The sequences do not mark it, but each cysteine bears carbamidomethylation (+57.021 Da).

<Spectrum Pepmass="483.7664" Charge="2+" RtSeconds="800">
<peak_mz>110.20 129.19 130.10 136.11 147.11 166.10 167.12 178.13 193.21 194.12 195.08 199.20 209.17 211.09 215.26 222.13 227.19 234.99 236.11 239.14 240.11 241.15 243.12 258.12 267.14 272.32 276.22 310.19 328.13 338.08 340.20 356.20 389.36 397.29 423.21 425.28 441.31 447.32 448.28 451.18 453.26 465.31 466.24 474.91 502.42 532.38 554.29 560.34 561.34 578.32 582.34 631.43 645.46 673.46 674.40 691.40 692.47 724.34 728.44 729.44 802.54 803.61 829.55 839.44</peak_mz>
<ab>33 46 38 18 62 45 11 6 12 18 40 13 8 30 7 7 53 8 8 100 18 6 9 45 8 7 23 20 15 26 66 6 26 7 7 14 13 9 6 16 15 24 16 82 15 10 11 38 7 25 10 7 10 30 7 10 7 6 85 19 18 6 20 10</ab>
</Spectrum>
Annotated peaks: 129.19 is y1-H2O, 147.11 is y1, 211.09 is a2, 222.13 is b2-NH3, 239.14 is b2, 276.22 is y2, 389.36 is y3, 447.32 is b4-H2O, 465.31 is b4, 474.91 is precursor-H2O++, 502.42 is y4, 560.34 is b5-H2O, 578.32 is b5, 631.43 is y5, 673.46 is b6-H2O, 691.40 is b6, 728.44 is y6, 729.44 is y6 13C, 802.54 is b7-H2O, 803.61 is b7-H2O 13C, 829.55 is y7
Best match: HTPEIIEK
Probability: 0.99
Modified residues: none | Formula: C43H71N11O14 | Monoisotopic mass: 965.5182 Da | Share of listed intensity explained: 49% | Bond coverage: 7 of 7 | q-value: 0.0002 | Precursor neutral mass: 965.518 Da | Residues whose order the peaks leave open: none

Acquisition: Material from Buchnera aphidicola str. APS (Acyrthosiphon pisum) was analysed. The sample: strain: APS (symbiont of Acyrthosiphon pisum); material: Buchnera cells isolated from pea aphids; host: Acyrthosiphon pisum line LSR1, 4th instar. Digestion of the proteins employed trypsin. The peptides were measured on Orbitrap Fusion. Expect fragment mass errors of up to 0.5 m/z.